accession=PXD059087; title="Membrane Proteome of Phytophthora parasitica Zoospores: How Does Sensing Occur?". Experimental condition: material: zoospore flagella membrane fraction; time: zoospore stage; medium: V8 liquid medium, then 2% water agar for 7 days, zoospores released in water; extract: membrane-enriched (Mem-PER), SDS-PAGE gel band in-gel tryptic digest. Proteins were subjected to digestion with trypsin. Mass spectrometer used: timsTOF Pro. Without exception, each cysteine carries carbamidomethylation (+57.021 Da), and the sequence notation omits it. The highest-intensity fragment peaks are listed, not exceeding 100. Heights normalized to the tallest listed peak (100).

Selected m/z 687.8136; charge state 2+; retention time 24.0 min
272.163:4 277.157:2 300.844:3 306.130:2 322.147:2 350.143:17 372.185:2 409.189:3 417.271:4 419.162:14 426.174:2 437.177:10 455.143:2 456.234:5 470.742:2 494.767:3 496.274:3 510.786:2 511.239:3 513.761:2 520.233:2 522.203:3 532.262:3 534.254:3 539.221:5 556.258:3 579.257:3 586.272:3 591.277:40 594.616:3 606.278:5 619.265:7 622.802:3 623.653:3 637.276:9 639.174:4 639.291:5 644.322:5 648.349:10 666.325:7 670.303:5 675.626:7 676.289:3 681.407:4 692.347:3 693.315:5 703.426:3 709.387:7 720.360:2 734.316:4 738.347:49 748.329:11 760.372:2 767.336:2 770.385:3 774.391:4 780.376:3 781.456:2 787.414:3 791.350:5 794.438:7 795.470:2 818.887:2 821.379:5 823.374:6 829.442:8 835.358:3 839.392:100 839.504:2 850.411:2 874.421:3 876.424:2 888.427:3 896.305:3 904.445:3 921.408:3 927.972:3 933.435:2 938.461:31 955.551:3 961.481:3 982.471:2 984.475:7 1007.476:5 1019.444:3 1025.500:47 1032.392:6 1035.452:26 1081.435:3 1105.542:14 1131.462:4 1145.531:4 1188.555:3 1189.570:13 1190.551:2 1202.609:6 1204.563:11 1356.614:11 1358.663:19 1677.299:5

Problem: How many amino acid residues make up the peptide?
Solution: Length: 12 residues.

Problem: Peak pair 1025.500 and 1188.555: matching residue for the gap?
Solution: The peaks are 163.055 apart, matching tyrosine (Y) with residue mass 163.063.

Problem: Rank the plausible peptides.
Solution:
- DAYSVTFGEETR (prob. 99%)

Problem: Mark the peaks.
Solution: y4 (534.254), y5 (591.277), y6 (738.347), y7 (839.392), y8 (938.461), y9 (1025.500), y10 (1188.555), b6 (637.276), y7-H2O (821.379), y9-H2O (1007.476), y10-NH3 2+ (586.272), b4-H2O (419.162), b6-H2O (619.265), b8-H2O (823.374), b10-H2O (1081.435)

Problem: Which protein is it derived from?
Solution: Soluble calcium-activated nucleotidase 1 (L917_11914, W2KVC1), residues 181 to 192 (shared; other genes: 2).

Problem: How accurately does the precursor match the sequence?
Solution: Taking 687.8122 as the calculated m/z, the error equals +2.0 ppm.